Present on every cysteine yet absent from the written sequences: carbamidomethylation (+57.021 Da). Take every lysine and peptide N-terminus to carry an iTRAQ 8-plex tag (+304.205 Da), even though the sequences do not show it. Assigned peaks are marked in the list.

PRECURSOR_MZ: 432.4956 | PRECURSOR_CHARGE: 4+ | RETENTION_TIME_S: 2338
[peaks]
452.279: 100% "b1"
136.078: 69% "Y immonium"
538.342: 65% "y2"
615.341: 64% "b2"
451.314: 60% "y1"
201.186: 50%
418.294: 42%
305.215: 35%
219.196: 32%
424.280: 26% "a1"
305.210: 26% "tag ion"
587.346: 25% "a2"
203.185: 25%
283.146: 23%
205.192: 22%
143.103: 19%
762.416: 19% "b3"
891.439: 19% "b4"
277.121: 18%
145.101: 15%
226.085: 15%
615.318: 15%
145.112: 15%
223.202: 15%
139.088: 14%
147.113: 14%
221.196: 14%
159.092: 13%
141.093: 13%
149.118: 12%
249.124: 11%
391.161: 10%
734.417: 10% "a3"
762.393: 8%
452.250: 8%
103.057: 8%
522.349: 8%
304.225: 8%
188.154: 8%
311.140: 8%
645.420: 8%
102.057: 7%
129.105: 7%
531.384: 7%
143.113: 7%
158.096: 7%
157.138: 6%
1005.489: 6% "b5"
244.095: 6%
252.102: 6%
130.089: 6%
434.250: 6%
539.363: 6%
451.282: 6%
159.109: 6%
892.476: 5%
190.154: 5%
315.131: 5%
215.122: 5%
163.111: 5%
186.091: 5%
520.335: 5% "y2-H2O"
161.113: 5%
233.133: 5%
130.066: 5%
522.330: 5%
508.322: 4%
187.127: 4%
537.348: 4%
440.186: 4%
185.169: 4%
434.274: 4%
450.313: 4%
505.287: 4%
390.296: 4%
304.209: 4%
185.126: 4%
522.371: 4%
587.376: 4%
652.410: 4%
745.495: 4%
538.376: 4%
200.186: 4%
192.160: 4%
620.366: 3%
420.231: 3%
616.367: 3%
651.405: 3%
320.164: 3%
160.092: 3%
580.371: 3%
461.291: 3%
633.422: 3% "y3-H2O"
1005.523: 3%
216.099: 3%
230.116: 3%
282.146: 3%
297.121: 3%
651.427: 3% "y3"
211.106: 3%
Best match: FYFENALSK - secure
Modified residues: only the fixed ones
Molecular formula: C68[13C]14H123N17[15N]2O21
Monoisotopic mass: 1725.9551 Da
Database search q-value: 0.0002
Protein match: calcium/calmodulin-dependent protein kinase (CAMK2D, A0ABI7XFW5)
Measured neutral mass: 1725.953 Da
Order taken from the database: none

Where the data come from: Sample from Felis catus. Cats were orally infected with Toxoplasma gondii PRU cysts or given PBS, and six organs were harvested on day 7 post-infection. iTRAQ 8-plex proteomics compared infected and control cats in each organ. Experimental condition: time: 7 days post-infection. For digestion, trypsin was used. The instrument in this experiment was TripleTOF 5600.